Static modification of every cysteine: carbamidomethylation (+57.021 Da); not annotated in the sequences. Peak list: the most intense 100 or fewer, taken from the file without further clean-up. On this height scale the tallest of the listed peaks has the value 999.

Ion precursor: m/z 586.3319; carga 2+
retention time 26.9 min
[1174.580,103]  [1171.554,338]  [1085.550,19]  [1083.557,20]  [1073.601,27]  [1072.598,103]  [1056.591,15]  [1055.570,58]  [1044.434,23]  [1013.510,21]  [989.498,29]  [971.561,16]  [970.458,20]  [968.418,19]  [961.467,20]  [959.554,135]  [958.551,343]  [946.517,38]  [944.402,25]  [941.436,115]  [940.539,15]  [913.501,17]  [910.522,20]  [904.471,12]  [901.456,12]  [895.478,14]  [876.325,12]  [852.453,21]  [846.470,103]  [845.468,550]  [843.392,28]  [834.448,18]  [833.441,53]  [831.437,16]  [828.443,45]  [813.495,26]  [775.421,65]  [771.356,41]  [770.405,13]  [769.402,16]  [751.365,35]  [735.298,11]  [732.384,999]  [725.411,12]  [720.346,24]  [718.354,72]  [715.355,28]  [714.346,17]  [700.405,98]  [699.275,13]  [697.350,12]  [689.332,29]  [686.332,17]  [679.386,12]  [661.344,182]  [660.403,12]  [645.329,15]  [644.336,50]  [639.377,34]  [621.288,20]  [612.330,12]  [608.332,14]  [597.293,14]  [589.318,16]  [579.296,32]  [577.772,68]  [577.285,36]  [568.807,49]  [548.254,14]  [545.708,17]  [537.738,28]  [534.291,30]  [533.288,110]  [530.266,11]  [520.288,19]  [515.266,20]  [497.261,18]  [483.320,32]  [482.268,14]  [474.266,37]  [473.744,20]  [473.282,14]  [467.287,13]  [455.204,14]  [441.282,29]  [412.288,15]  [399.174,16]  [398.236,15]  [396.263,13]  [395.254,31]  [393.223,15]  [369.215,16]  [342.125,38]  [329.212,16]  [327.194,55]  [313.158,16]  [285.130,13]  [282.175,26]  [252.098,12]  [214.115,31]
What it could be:
* VNLLAQGLESK (99%)
Chemical formula: C51H90N14O17
Error: -9.9 ppm
Intensity explained: 53%
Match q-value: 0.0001
Protein: Polyketide synthase (PDIGIT_LOCUS13722, A0A9W4USX0)
Position in protein: 1440-1450
Observed mass: 1170.649 Da
Order not shown by the fragments: G7-K11
Fragment ions: b2 at 214.12 | y5 at 533.29 | y5 iso1 at 534.29 | b6 at 639.38 | y6 at 661.34 | y7-NH3 at 715.36 | y7 at 732.38 | y8-NH3 at 828.44 | y8 at 845.47 | y8 iso1 at 846.47 | y9-H2O at 940.54 | y9 at 958.55 | y9 iso1 at 959.55 | y10-NH3 at 1055.57 | y10 at 1072.60 | y10 iso1 at 1073.60
Likely co-fragmented peptide: DPEIEDLDVK [z=2] - b3 at 342.13 | y5 at 589.32 | b6 at 699.28 | y6 at 718.35 | y7 at 831.44

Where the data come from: Organism of origin: Periconia digitata. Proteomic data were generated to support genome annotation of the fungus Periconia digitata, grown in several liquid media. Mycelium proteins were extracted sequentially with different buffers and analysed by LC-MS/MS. Recorded for this sample: strain: Y3 (CNCM I-4278); material: mycelium. The protease used was trypsin. Spectrometer: timsTOF Pro.